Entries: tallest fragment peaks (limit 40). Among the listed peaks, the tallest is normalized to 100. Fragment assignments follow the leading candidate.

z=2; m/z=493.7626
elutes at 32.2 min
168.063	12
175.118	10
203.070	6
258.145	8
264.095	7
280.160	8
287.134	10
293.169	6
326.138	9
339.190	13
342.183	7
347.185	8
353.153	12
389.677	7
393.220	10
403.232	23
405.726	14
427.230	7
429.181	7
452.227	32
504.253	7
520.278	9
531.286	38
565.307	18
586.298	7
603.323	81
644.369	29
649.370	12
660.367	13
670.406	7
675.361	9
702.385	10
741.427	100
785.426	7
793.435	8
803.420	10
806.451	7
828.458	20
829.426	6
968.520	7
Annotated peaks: 175.12 (y1), 403.23 (y3), 531.29 (y4), 644.37 (y5), 741.43 (y6), 828.46 (y7), 405.73 (y7-H2O^2+)
Top candidate: GTSPLQIDR 99%
Calculated monoisotopic mass: 985.5193 Da
Precursor error: -8.7 ppm
Share of listed intensity explained: 38%
Backbone bonds with an ion: 6 of 8
Protein: Carbamoyl-phosphate synthase [ammonia], mitochondrial (Cps1, P07756)
Residues: 1077-1085
Termini: one end was not made by the enzyme
Order not shown by the fragments: G1-T2, I7-D8

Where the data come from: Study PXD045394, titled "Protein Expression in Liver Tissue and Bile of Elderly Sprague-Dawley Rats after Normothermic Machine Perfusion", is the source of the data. Sample source (organism): Rattus norvegicus. The sample: strain: Sprague-Dawley; material: liver tissue. Proteins were cut into peptides with trypsin. Spectrometer: impact II.